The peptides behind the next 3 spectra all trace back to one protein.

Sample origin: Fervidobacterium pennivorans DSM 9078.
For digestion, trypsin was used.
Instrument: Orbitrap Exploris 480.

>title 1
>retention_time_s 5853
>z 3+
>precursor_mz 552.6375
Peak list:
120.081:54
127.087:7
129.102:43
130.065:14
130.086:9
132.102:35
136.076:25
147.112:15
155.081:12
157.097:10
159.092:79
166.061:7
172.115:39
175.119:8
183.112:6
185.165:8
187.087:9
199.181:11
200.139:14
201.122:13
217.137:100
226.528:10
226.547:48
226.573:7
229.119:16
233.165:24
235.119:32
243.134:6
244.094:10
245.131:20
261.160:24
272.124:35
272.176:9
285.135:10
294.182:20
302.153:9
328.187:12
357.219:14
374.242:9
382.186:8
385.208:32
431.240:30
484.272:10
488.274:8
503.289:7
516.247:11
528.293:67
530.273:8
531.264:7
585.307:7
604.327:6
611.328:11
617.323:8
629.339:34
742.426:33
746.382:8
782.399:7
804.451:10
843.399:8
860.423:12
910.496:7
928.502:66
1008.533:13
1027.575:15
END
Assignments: {"Imm-F": 120.081, "y1-H2O": 129.102, "y1-NH3": 130.086, "y1": 147.112, "int GV": 157.097, "Imm-W": 159.092, "int DL-CO": 201.122, "a2": 217.137, "int DL": 229.119, "int PH": 235.119, "b2": 245.131, "int GVD": 272.124, "int HF": 285.135, "y2": 294.182, "b3": 302.153, "int VDL": 328.187, "int PHF": 382.186, "int LGVD": 385.208, "y3": 431.240, "b5": 516.247, "y4": 528.293, "b6-H2O": 611.328, "b6": 629.339, "y6": 742.426, "b13-H2O 2+": 746.382, "y7-H2O": 910.496, "y7": 928.502, "b9": 1027.575}
Candidates:
1. MLGVDLVWLTPHFK: almost certain

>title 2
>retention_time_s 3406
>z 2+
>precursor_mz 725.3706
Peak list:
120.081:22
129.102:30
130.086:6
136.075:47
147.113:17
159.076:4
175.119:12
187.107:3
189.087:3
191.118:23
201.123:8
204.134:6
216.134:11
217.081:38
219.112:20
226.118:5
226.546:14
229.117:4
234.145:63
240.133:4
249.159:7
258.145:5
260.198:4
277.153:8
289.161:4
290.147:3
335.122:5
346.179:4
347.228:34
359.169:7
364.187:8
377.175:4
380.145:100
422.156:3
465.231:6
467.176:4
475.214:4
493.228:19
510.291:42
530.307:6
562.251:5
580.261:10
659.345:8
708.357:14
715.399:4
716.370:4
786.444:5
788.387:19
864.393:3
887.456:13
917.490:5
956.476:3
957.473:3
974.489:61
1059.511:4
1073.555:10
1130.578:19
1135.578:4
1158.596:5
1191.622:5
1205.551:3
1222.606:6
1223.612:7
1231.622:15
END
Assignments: {"Imm-F": 120.081, "y1": 175.119, "a2": 191.118, "b2": 219.112, "int TGV-H2O": 240.133, "int TGV": 258.145, "y2": 289.161, "b4-H2O": 359.169, "y4": 530.307, "y5": 659.345, "precursor-H2O 2+": 716.370, "y6": 788.387, "y7": 887.456, "y8-H2O": 956.476, "y8-H2O iso1": 957.473, "y8": 974.489, "y9": 1073.555, "y10": 1130.578, "y11": 1231.622}
Candidates:
1. AFTGVSVEEQLNR: almost certain

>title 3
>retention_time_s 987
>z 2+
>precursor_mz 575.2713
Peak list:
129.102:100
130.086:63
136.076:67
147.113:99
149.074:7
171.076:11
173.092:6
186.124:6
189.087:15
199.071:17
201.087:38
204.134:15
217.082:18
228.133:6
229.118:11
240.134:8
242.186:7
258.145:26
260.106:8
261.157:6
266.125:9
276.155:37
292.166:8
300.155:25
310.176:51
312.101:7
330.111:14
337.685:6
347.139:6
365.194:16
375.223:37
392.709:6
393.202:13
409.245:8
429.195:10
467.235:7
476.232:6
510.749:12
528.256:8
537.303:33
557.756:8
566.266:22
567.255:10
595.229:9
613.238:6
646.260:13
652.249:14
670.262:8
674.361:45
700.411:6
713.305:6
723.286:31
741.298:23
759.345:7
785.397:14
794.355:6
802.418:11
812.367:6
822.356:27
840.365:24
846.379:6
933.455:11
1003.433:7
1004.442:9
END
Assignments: {"y1-H2O": 129.102, "y1-NH3": 130.086, "Imm-Y": 136.076, "y1": 147.113, "a2": 189.087, "b2-H2O": 199.071, "b2": 217.082, "int GAV": 228.133, "int MQ": 260.106, "int QH": 266.125, "y2-H2O": 292.166, "y2": 310.176, "b3-H2O": 330.111, "y6 2+": 337.685, "int SMQ": 347.139, "int HGAV": 365.194, "y7-NH3 2+": 393.202, "y3": 409.245, "y8 2+": 467.235, "y9 2+": 510.749, "y5": 537.303, "precursor-H2O 2+": 566.266, "b5-H2O": 595.229, "b5": 613.238, "b6-H2O": 652.249, "b6": 670.262, "y6": 674.361, "a7": 713.305, "b7-H2O": 723.286, "b7": 741.298, "y7-NH3": 785.397, "y7": 802.418, "a8": 812.367, "b8-H2O": 822.356, "b8": 840.365, "y8": 933.455, "b9": 1003.433}
Candidates:
1. ESMQHGAVYK: almost certain

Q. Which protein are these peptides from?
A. Glycosidase (Ferpe_1926, H9UEN2).

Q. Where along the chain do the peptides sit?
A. MLGVDLVWLTPHFK (34-47), ESMQHGAVYK (260-269), AFTGVSVEEQLNR (369-381).

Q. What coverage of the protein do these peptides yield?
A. That is 37 of 454 residues, so 8%.